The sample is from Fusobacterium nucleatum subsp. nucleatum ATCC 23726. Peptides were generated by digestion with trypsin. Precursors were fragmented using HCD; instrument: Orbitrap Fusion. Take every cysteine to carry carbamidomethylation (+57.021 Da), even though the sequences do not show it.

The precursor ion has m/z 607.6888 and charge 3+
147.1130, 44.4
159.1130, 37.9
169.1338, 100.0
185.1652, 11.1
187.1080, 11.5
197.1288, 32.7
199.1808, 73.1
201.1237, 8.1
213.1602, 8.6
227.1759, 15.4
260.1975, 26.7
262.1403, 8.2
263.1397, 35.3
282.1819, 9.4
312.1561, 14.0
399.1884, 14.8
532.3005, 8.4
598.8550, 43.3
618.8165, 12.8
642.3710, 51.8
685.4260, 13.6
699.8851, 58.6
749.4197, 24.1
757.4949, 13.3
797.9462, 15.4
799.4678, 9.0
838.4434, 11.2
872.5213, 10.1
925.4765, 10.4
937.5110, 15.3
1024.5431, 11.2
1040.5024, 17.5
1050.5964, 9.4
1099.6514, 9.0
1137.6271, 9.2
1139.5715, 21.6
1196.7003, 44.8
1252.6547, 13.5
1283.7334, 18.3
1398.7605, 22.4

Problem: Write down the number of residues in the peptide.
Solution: 16 residues in total.

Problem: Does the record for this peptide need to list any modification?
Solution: Yes: deamidation on N5.

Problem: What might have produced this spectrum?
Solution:
1) IIPVN[+0.9840]SPNIDRIEVLK | high, 99%

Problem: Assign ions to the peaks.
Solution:
- 147.1130: y1
- 260.1975: y2
- 757.4949: y6
- 872.5213: y7
- 1099.6514: y9
- 1196.7003: y10
- 598.8550: y10++
- 1283.7334: y11
- 642.3710: y11++
- 1398.7605: y12
- 699.8851: y12++
- 749.4197: y13++
- 797.9462: y14++
- 532.3005: y14+++
- 227.1759: b2
- 199.1808: a2
- 169.1338: internal-PV-CO
- 185.1652: internal-VL-CO
- 197.1288: internal-PV
- 213.1602: internal-VL
- 312.1561: internal-PVN[+0.9840]
- 399.1884: internal-PVN[+0.9840]S